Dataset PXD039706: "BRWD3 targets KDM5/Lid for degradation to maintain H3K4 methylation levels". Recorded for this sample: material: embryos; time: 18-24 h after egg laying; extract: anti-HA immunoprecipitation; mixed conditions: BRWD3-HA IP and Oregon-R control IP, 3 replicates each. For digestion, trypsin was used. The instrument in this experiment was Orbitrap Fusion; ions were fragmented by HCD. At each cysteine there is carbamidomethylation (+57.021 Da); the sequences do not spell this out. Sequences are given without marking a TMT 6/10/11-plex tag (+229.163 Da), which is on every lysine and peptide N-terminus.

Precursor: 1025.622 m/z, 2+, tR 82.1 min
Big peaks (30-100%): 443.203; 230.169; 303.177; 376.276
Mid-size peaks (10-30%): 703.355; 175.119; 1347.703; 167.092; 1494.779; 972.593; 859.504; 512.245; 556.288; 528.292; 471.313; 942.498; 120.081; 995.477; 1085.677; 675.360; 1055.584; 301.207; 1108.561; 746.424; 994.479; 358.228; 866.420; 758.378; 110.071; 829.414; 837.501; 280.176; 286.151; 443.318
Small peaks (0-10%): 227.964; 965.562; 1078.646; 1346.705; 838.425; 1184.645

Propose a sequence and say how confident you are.
AGITSSLLLQANYIK
Reliability: 0.99

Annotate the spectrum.
| m/z | ion |
|---|---|
| 230.169 | intact tag |
| 301.207 | b1 |
| 358.228 | b2 |
| 376.276 | y1 |
| 443.318 | a3 |
| 471.313 | b3 |
| 746.424 | b6 |
| 837.501 | y5 |
| 859.504 | b7 |
| 965.562 | y6 |
| 972.593 | b8 |
| 1078.646 | y7 |
| 1085.677 | b9 |

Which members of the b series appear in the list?
b1, b2, b3, b6, b7, b8 and b9.

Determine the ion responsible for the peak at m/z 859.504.
Ion b7 is the peak at m/z 859.504: the first 7 residues (AGITSSL), charge 1+.